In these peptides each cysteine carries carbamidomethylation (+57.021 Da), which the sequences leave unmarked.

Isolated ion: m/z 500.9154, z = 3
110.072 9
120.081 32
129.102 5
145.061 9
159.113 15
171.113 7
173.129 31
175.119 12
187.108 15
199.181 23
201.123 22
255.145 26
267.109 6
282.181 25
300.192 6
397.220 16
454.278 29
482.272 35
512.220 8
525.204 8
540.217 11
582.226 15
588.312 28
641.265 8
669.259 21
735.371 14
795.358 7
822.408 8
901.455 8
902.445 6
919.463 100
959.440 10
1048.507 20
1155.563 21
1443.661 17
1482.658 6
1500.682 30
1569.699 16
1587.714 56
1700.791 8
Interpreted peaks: 959.440 y9; 1155.563 y11 +PV; 129.102 y1-H2O; 187.108 y2-NH3; 201.123 y4-NH3 2+; 110.072 imm H; 120.081 imm F
Candidate sequences: {"FPTPVSHSDDLTGK": "weak"}
Measured neutral mass: 1499.724 Da

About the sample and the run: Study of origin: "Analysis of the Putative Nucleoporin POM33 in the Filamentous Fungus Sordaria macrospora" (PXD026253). The sample was obtained from Sordaria macrospora. Sample conditions: material: mycelium; medium: biomalt maize medium (BMM), liquid; time: 3 days growth; extract: anti-TagRFP-T pulldown, in-gel tryptic digest. Enzyme used for proteolysis: trypsin. Measurements were performed with Q Exactive HF as the instrument. Note that fragments of known charge are reported as if singly charged.